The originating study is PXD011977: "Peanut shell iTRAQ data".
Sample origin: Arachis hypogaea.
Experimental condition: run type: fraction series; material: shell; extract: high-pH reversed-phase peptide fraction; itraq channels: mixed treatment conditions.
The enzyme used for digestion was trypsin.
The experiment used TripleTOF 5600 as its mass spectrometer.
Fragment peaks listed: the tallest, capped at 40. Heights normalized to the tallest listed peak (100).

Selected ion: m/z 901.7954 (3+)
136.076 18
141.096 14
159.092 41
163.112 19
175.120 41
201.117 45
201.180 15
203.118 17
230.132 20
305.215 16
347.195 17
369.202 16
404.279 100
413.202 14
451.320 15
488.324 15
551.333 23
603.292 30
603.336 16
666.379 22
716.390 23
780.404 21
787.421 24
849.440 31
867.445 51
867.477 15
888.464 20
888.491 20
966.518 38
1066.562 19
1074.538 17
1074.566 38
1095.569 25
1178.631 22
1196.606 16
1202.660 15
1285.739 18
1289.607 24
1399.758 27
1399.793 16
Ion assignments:
175.12 → y1
603.29 → y5
716.39 → y6
787.42 → y7
888.46 → y8
1074.54 → y9
404.28 → b1
666.38 → b3
780.40 → b4
867.45 → b5
966.52 → b6
1095.57 → b7
1196.61 → b8
849.44 → b5-H2O
159.09 → imm(W)
Assignment: [+304.2054]-VFDNSVETFASGAWTALGNAWR
How sure: very high, 99%
Modifications: an iTRAQ 8-plex tag on the N-terminus
Elemental formula: C116[13C]7H179N32[15N]O36
Calculated mass: 2702.3396 Da
Error: +9.2 ppm
Explained intensity: 50%
Observed mass: 2702.364 Da